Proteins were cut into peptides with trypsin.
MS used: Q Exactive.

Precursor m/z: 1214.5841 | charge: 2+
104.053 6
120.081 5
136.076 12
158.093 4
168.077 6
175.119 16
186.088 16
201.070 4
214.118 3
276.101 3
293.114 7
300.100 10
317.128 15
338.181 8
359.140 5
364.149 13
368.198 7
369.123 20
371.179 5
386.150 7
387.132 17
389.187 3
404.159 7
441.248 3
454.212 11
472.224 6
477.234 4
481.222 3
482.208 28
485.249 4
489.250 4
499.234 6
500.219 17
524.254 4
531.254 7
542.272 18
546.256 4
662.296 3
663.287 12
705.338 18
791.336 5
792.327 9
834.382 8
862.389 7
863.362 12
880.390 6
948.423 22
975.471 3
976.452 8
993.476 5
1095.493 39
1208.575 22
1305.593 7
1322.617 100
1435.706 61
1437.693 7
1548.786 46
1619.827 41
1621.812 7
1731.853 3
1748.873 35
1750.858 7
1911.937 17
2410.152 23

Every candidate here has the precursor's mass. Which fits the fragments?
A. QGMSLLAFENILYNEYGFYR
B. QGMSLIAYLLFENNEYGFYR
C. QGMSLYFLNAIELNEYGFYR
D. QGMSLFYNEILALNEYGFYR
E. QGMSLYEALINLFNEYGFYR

Candidate E. Matched b and y ions by option: 11 for A, 11 for B, 12 for C, 11 for D and 20 for E.

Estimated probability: 0.99
Matched peaks: y10 (1322.617), y11 (1435.706), y12 (1548.786), y13 (1619.827), y8 (1095.493), y14 (1748.873), y7 (948.423), y9 (1208.575), y4 (542.272), y5 (705.338), y15 (1911.937), b4-NH3 (387.132), b5-NH3 (500.219), y1 (175.119), b2 (186.088), b3 (317.128), internal YEA (364.149), b8-NH3 (863.362), b6-NH3 (663.287), Y immonium (136.076), b3-NH3 (300.100), b7-NH3 (792.327), y6 (834.382), y2 (338.181), b9-NH3 (976.452), b4-H2O (386.150), internal YE (293.114), b4 (404.159), y10-NH3 (1305.593), b8 (880.390), b2-H2O (168.077), M immonium (104.053), b5-H2O (499.234), b9 (993.476), F immonium (120.081), b7-H2O (791.336), internal NLFN (489.250), y3 (485.249), a2 (158.093), internal LYEA (477.234), b9-H2O (975.471), b6-H2O (662.296), internal GMS (276.101), y14-NH3 (1731.853), internal GMSL (389.187)